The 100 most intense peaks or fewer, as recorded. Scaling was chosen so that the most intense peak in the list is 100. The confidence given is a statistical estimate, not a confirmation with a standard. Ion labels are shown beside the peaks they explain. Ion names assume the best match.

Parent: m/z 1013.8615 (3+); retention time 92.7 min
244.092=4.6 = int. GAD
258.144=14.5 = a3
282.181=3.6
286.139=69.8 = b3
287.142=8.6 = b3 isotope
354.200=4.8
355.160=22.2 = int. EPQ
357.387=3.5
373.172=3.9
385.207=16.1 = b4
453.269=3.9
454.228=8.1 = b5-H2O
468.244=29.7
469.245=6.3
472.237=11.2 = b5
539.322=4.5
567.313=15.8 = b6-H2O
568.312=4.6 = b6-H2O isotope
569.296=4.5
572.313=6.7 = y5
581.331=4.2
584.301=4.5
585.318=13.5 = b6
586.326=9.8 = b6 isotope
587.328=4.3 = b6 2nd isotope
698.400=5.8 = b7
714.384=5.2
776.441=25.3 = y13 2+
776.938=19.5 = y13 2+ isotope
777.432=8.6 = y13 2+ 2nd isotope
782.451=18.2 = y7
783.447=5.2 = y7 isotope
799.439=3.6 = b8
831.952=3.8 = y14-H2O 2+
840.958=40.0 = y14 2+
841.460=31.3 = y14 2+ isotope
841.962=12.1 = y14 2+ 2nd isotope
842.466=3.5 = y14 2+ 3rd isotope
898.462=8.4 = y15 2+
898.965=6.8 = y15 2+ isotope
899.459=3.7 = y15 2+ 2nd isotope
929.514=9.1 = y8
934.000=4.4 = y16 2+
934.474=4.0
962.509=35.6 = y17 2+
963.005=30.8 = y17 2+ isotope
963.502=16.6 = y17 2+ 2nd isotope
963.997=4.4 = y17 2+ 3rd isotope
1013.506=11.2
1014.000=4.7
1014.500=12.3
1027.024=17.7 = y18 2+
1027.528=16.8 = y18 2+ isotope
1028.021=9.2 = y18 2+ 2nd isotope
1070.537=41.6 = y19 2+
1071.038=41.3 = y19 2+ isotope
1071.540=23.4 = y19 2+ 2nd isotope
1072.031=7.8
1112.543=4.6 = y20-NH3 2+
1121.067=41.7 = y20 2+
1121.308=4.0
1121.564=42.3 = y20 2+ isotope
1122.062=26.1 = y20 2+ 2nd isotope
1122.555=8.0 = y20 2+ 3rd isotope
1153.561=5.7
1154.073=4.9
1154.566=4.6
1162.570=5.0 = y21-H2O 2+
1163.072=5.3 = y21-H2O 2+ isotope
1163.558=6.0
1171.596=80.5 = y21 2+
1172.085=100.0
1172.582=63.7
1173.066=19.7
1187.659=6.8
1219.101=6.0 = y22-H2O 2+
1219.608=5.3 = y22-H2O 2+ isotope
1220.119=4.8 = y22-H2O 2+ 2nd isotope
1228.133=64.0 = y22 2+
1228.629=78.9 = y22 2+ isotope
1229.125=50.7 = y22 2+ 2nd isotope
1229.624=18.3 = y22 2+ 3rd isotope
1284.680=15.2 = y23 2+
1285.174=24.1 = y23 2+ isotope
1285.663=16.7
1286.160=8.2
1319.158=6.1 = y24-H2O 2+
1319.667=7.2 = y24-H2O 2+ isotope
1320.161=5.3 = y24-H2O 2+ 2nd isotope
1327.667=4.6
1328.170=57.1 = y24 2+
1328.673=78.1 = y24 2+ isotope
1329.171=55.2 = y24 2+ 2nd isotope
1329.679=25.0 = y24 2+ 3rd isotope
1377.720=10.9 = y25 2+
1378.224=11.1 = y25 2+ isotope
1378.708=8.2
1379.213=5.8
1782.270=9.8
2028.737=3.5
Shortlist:
1) DGLVSLLTTSEGADEPQRLQFPLPTAQR (near certain, 99%)
Mods: none | Formula: C132H215N37O45 | Calculated mass: 3038.5673 Da | Precursor error: -1.5 ppm | Explained intensity: 78% | Cleavages seen: 16 of 27 | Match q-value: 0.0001 | Taxon: Homo sapiens | Stretches of unproven order: D1-L3, P16-Q20, P22-L23, P24-R28

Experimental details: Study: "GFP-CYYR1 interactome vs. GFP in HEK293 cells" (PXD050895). Sample origin: Homo sapiens. Recorded for this sample: strain: HEK293; material: cell lysate; extract: GFP-Trap affinity pull-down. Peptides were produced with trypsin as the protease. Acquisition details: instrument Q Exactive HF-X, fragmentation HCD.